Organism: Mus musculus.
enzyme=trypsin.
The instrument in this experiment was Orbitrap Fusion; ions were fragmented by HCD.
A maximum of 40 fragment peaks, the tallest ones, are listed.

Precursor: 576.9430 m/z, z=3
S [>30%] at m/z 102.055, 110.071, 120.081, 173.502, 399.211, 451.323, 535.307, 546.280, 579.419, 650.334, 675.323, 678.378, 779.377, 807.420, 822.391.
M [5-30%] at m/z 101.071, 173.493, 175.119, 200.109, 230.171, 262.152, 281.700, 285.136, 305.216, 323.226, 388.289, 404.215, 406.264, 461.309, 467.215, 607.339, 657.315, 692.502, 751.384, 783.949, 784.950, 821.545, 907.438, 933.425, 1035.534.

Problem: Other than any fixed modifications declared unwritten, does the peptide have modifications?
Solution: Yes. Modification list: a TMTpro tag on the N-terminus.

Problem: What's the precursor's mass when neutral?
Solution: Computed: 1727.807 Da. Method: (m/z − 1.00728) × 3.

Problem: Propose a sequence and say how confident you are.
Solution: (+304.21)-TEDEQFEFHSR 99%

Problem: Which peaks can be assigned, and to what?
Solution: y1 (175.119); y2 (262.152); y3 (399.211); y3^2 (200.109); y4 (546.280); y5 (675.323); y6 (822.391); b1 (406.264); b2 (535.307); b3 (650.334); b4 (779.377); b5 (907.438); y5-H2O (657.315); y7-NH3 (933.425); y7-NH3^2 (467.215); a4 (751.384); internal FH (285.136); imm Q (101.071); imm E (102.055); imm H (110.071); imm F (120.081); intact tag (305.216)

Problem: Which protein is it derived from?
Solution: Targeting protein for Xklp2 (Tpx2, A2APB8), residues 450 to 460.

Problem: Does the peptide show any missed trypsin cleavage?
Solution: Missed sites: 0.

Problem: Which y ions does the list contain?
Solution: y1, y2, y3, y4, y5 and y6.